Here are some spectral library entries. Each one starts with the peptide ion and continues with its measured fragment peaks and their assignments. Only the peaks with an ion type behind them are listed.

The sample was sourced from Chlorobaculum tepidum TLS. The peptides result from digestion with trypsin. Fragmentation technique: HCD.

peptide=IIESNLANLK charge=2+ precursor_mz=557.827
peak 199.180 943 a(2)
peak 227.175 225 b(2)
peak 260.197 66 y(2)
peak 299.172 66 internal NLA
peak 313.113 52 internal ESN-18
peak 331.124 84 internal ESN
peak 357.214 62 y(3)-17
peak 374.242 145 y(3)
peak 445.277 166 y(4)
peak 672.399 97 y(6)
peak 759.436 338 y(7)
peak 870.469 136 y(8)-18
peak 888.479 999 y(8)
peak 1001.561 199 y(9)
Estimated confidence: confident

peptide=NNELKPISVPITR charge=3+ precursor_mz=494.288
peak 183.149 231 internal PI-28
peak 211.144 82 internal PI
peak 212.066 69 b(2)-17
peak 215.139 27 internal IT
peak 229.093 131 b(2)
peak 242.186 22 internal LK
peak 243.655 376 y(4)^2
peak 244.093 40 internal NE
peak 259.140 65 y(2)-17
peak 276.166 121 y(2)
peak 298.175 27 internal PIS
peak 341.109 44 b(3)-17
peak 357.177 35 internal NEL
peak 358.136 127 b(3)
peak 389.251 156 y(3)
peak 426.271 60 internal KPIS
peak 454.194 51 b(4)-17
peak 469.277 80 y(4)-17
peak 471.219 67 b(4)
peak 486.303 999 y(4)
peak 585.372 65 y(5)
peak 672.404 167 y(6)
peak 785.486 35 y(7)
peak 878.467 40 b(8)-18
peak 879.460 42 b(8)-17
peak 882.541 260 y(8)
peak 896.480 50 b(8)
Estimated confidence: confident

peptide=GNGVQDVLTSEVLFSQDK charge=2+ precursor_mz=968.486
peak 211.083 151 b(3)-18
peak 229.093 497 b(3)
peak 262.139 235 y(2)
peak 311.134 256 b(4)-17
peak 328.163 229 b(4)
peak 343.160 241 internal VQD
peak 373.171 174 y(3)-17
peak 400.183 169 internal GVQD
peak 477.231 999 y(4)
peak 553.234 185 b(6)-18
peak 624.298 370 y(5)
peak 737.382 499 y(6)
peak 836.454 229 y(7)
peak 1052.525 261 y(9)
peak 1153.575 481 y(10)
peak 1266.659 491 y(11)
Estimated confidence: confident